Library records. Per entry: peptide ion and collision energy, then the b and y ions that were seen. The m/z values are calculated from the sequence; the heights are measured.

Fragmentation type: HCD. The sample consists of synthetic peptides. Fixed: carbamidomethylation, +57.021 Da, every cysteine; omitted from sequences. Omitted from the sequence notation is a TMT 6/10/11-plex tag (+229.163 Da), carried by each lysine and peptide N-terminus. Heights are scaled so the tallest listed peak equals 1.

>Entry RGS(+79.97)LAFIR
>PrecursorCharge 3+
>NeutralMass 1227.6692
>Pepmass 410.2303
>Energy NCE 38
peak_mz;height;Annotation
175.119;1.000;y1
193.639;0.270;b1 2+
218.139;0.060;y3 2+
222.150;0.320;b2 2+
253.658;0.020;y4 2+
288.203;0.340;y2
305.649;0.110;b3 2+
362.191;0.020;b4 2+
386.271;0.030;b1
397.710;0.160;b5 2+
435.271;0.760;y3
443.293;0.050;b2
471.244;0.030;b6 2+
506.309;0.770;y4
619.393;0.220;y5
//

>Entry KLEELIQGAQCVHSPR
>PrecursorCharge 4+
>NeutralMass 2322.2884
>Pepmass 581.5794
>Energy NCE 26
peak_mz;height;Annotation
175.119;0.150;y1
248.635;0.280;y4 2+
272.172;0.170;y2
298.169;0.070;y5 2+
359.204;0.550;y3
378.185;0.180;y6 2+
415.281;0.100;b3 2+
442.214;0.200;y7 2+
479.802;0.070;b4 2+
496.263;0.870;y4
506.243;0.180;y9 2+
536.344;0.790;b5 2+
592.886;0.940;b6 2+
595.331;0.350;y5
655.705;0.530;b13 3+
656.916;0.610;b7 2+
684.715;0.200;b14 3+
685.426;0.780;b8 2+
720.945;1.000;b9 2+
755.362;0.500;y6
784.974;0.530;b10 2+
864.990;0.340;b11 2+
883.420;0.300;y7
914.524;0.140;b12 2+
1011.479;0.120;y9
//

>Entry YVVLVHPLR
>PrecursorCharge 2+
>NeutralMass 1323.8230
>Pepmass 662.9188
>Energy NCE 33
peak_mz;height;Annotation
175.119;0.860;y1
288.203;0.030;y2
385.256;0.410;y3
393.234;0.810;b1
470.795;0.300;b6 2+
492.302;0.500;b2
519.321;0.050;b7 2+
522.315;0.330;y4
575.863;0.120;b8 2+
591.370;0.480;b3
621.383;0.160;y5
704.454;0.660;b4
734.467;0.330;y6
803.523;1.000;b5
833.536;0.520;y7
932.604;0.580;y8
940.582;0.480;b6
1037.635;0.050;b7
1150.719;0.220;b8
//

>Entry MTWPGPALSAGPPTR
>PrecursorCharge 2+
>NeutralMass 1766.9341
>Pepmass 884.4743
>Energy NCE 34
peak_mz;height;Annotation
175.119;0.170;y1
361.211;0.510;b1
462.258;0.820;b2
470.272;0.090;y4
527.294;0.070;y5
560.809;0.070;y12 2+
598.331;0.070;y6
648.338;0.670;b3
653.849;0.030;y13 2+
685.363;0.100;y7
798.447;0.040;y8
869.484;0.030;y9
966.537;0.100;y10
970.502;0.050;b7
1023.558;0.150;y11
1083.586;0.040;b8
1120.611;1.000;y12
1170.618;0.020;b9
1298.677;0.050;b11
1306.690;0.150;y13
1407.738;0.140;y14
//